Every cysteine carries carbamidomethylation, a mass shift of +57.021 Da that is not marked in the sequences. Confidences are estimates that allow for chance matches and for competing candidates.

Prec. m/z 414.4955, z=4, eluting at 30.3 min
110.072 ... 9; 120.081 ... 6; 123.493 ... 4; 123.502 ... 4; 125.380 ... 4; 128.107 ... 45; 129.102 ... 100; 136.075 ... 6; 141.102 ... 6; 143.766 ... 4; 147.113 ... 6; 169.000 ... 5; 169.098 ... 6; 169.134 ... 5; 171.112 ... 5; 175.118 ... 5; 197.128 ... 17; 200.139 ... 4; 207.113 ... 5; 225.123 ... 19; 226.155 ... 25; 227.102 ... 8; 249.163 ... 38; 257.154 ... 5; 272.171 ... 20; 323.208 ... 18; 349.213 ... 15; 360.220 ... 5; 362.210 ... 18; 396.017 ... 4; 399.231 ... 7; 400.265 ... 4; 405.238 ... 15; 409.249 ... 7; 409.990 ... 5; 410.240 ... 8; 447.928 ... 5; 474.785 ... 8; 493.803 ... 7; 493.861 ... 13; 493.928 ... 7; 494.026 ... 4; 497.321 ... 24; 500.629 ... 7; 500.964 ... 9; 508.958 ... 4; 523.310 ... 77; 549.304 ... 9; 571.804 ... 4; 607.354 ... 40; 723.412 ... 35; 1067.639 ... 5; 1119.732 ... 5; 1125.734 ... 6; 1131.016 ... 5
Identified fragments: 128.107 is a1 | 141.102 is internal PA-28 | 169.098 is internal PA | 175.118 is y1 | 200.139 is internal AK | 225.123 is b2-18 | 226.155 is internal KP | 227.102 is internal PE | 249.163 is y4(2+) | 272.171 is y2 | 323.208 is internal PPK | 349.213 is y9(3+) | 362.210 is y6(2+) | 400.265 is y3 | 405.238 is y11(3+) | 409.990 is p-18(4+) | 410.240 is p-17(4+) | 474.785 is y8(2+) | 497.321 is y4 | 500.629 is y14(3+) | 500.964 is y14(3+) M+1 | 523.310 is y9(2+) | 549.304 is internal PPKPE | 607.354 is y11(2+) | 723.412 is y6
Best hit: [+42.0106]-LSAKPAPPKPEPKPR
ID confidence: 0.99
Competing matches: -
Formula: C76H127N21O20; Precursor error: -2.3 ppm; From protein: High mobility group nucleosome-binding domain-containing protein 3 (HMGN3, Q15651); Protein's organism: Homo sapiens; Neutral mass: 1653.953 Da

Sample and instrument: Sample from Homo sapiens. Secretome and extracellular vesicle proteins from AML blast cultures were analysed by LC-MS/MS on a Q Exactive. Recorded for this sample: clinical group: acute myeloid leukemia; method: Q Exactive LC-MS/MS. Digest: trypsin. Fragmentation type: HCD.